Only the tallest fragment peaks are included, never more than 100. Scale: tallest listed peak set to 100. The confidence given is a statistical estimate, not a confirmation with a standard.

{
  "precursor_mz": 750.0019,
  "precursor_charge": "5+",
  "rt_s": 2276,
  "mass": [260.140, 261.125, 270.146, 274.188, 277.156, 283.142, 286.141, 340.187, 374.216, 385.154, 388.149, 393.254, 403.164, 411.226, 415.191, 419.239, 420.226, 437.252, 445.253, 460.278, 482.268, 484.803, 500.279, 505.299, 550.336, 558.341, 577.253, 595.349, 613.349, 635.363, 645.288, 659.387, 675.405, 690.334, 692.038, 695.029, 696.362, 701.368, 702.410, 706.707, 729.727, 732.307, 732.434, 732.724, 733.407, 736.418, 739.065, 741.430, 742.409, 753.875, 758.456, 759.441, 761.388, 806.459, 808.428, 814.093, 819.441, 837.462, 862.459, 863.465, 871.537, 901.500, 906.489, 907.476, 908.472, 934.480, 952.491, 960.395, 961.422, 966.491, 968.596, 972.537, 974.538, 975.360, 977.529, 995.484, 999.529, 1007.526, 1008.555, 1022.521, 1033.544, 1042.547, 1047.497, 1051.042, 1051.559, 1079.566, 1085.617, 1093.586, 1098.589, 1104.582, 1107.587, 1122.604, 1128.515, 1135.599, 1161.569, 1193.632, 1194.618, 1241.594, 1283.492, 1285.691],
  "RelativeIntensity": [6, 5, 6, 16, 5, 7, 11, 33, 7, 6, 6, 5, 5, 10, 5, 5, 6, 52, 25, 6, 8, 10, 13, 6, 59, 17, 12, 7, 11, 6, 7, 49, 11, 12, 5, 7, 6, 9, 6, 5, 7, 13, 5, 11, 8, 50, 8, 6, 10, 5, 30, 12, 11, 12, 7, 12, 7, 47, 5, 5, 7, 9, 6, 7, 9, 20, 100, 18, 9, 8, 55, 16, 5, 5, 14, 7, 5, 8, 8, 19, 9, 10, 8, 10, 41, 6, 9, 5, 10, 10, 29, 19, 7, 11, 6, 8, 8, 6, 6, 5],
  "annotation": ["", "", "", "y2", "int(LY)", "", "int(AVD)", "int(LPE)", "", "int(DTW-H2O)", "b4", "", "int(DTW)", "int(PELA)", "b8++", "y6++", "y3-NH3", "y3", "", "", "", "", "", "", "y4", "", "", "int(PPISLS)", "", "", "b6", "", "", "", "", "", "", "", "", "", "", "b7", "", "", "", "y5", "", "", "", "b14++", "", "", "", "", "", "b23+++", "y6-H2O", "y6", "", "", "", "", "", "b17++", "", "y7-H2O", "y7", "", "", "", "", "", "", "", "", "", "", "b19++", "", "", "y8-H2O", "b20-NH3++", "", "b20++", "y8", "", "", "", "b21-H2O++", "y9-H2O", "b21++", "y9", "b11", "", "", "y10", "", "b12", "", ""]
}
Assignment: GTNDKESPMPAIHKPPISLSLPELAAVDTWLYVR
Estimated probability: 0.99
Formula: C170H269N43O50S; Calculated monoisotopic mass: 3744.9549 Da; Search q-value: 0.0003; Residues whose order the peaks leave open: G1-D4, K5-E6, M9-A11, H13-K14, P15-I17, S18-L19, P22-E23, V33-R34
Probable co-eluting peptide: TLAQLAAQLEAIEK, 2+, precursor 749.93. Ions: y4 460.278, y6 702.410, y8 901.500, y9 972.537, y10 1085.617

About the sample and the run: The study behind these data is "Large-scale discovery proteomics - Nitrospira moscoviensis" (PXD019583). Organism of origin: Nitrospira moscoviensis. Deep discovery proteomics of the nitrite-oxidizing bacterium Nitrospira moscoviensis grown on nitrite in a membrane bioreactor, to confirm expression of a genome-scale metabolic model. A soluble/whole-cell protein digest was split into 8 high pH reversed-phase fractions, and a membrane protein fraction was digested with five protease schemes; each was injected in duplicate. Sample conditions: strain: M-1; genome: NZ_CP011801.1; material: cells; medium: NOB mineral salts medium with nitrite; setting: membrane bioreactor, steady state; extract: membrane protein fraction (DDM solubilised). The sample was digested using trypsin. Instrument: Q Exactive.